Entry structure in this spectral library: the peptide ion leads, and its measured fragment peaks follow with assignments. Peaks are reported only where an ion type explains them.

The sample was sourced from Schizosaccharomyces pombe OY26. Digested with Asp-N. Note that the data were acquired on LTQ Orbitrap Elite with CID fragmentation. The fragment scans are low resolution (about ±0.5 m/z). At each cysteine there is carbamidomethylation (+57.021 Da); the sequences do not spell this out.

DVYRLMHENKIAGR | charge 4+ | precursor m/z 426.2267
<peaks>
(187.05 11.5) [a2]
(232.10 2.0) [y2]
(303.19 21.5) [y3]
(458.20 19.4) [b7(2+)]
(462.78 9.5) [y8(2+)]
(496.86 100.0) [y12(3+)]
(644.01 15.9) [b10(2+)]
</peaks>
P(correct): 99%

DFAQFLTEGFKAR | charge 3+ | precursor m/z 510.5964
<peaks>
(235.04 17.9) [a2]
(263.06 10.1) [b2]
(316.08 2.5) [b3-H2O]
(334.10 3.7) [b3]
(404.77 3.4) [y7(2+)]
(423.42 2.5) [y11(3+)]
(461.62 10.7) [y8(2+)]
(535.23 22.2) [y9(2+)]
(599.25 24.9) [y10(2+)]
(634.57 100.0) [y11(2+)]
</peaks>
P(correct): 99%